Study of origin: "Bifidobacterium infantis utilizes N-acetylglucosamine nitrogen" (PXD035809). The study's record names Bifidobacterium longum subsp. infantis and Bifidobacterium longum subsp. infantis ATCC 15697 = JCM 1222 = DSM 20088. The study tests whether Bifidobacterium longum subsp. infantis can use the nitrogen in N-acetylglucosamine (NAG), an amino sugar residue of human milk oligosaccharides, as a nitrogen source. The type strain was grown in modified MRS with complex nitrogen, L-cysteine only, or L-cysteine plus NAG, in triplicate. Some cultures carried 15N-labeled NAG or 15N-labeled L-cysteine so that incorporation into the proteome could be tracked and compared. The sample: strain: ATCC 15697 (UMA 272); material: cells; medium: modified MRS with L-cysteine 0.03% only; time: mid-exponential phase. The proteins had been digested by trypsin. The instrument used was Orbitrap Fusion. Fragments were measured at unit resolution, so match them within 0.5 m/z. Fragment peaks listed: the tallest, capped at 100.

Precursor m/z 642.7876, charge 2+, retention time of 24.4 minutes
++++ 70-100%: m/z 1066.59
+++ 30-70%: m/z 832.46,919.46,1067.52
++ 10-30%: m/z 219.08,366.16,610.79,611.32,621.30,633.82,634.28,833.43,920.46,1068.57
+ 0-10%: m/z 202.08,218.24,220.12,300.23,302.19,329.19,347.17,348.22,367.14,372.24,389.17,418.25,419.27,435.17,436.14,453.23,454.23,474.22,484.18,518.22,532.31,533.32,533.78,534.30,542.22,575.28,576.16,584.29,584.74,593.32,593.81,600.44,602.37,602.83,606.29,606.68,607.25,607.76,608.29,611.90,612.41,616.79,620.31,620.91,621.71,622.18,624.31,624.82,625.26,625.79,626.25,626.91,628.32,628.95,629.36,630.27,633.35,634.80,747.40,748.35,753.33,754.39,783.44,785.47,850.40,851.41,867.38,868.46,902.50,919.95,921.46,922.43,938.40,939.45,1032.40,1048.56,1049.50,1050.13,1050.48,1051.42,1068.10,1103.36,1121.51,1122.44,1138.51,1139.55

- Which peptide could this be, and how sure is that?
  AM(ox)FSWNNAEAK [99%]

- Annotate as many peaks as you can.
  218.24 (y2), 219.08 (b2), 329.19 (y3-H2O), 347.17 (y3), 366.16 (b3), 367.14 (b3 13C), 418.25 (y4), 419.27 (y4 13C), 435.17 (b4-H2O), 453.23 (b4), 454.23 (b4 13C), 532.31 (y5), 533.32 (y5 13C), 533.78 (y9^2+), 611.32 (a5), 621.30 (b5-H2O), 628.32 (y6-H2O), 633.82 (precursor-H2O^2+), 753.33 (b6), 754.39 (b6 13C), 832.46 (y7), 833.43 (y7 13C), 850.40 (b7-NH3), 867.38 (b7), 919.46 (y8), 938.40 (b8), 1048.56 (y9-H2O), 1050.48 (b9-NH3), 1051.42 (b9-NH3 13C), 1066.59 (y9), 1121.51 (b10-NH3), 1122.44 (b10-NH3 13C), 1138.51 (b10), 1139.55 (b10 13C)

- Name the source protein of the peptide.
  Ketol-acid reductoisomerase (NADP(+)) 2 (ilvC2, Q8G6V1, Bifidobacterium longum), residues 322 to 332.

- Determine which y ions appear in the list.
  y2, y3, y4, y5, y7, y8 and y9.

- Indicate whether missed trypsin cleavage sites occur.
  The peptide contains none.

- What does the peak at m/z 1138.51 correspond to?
  What appears at m/z 1138.51 is b10, namely the first 10 residues (AMFSWNNAEA), charge 1+.